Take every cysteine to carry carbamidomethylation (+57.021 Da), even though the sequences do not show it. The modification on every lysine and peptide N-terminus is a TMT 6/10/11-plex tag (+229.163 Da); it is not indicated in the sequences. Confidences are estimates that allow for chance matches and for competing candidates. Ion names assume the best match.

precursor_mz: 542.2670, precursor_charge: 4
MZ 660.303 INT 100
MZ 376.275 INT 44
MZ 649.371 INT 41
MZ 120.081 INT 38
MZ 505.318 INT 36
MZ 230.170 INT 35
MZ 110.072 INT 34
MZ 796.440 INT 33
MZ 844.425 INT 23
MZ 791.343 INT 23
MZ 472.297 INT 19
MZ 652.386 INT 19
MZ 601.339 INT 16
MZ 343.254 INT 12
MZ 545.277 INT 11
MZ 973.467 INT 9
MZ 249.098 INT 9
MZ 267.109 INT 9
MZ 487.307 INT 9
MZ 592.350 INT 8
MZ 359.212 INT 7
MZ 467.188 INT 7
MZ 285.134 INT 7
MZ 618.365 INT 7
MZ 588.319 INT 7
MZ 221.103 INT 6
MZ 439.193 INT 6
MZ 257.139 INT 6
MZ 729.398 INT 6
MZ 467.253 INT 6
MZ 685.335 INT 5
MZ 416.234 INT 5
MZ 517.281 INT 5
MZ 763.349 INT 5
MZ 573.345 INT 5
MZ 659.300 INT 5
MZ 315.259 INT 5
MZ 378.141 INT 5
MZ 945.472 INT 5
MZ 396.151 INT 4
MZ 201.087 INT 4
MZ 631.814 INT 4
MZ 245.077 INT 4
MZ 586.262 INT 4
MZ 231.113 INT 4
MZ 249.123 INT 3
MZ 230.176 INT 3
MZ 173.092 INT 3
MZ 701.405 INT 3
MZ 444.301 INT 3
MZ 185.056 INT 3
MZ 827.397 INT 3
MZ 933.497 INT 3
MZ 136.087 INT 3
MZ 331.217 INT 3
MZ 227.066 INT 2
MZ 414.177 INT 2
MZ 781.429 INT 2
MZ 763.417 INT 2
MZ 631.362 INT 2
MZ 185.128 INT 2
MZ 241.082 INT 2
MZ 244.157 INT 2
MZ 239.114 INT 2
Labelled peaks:
110.07,immonium H
120.08,immonium F
173.09,int AE-CO
185.13,int IA
201.09,int AE
227.07,int ED-H2O
230.17,intact tag
239.11,int EH-CO
244.16,y2-H2O 2+
245.08,int ED
249.10,int EH-H2O
257.14,int HF-CO
267.11,int EH
285.13,int HF
331.22,a1
359.21,b1
376.28,y1
378.14,int EEH-H2O
396.15,int EEH
414.18,int EHF
416.23,b2
467.19,int AEEH
467.25,y6 2+
487.31,y2-H2O
505.32,y2
517.28,a3
545.28,b3
592.35,y3
631.36,y4-H2O
631.81,y9 2+
649.37,y4
660.30,b4
763.35,a5
791.34,b5
796.44,y5
933.50,y6
Peptide call: EGEDMIAEEHFGSEK (very high, 99%)
PTMs: only the fixed ones | Mass error: +1.7 ppm | Explained intensity: 73% | Cleavages seen: 12 of 14 | Protein: Spectrin beta chain, non-erythrocytic 1 (SPTBN1, Q01082) | Species: Homo sapiens | Order not fixed by the main ion series: A7-E9
Likely interfering peptide: LEEQDEFEK, charge 3, m/z 542.29; its peaks: b2 472.30, b3 601.34, y3 652.39, b4 729.40, y4 781.43, b5 844.43, b6 973.47

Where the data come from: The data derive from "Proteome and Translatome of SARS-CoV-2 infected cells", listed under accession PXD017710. Sampled organism(s): Homo sapiens. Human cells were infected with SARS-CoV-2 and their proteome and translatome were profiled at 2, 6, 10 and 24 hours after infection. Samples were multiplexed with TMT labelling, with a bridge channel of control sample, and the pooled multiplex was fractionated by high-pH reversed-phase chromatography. Recorded for this sample: run type: fraction series; material: cells; fraction: 1. Proteolysis: trypsin. Instrument: Q Exactive HF, HCD.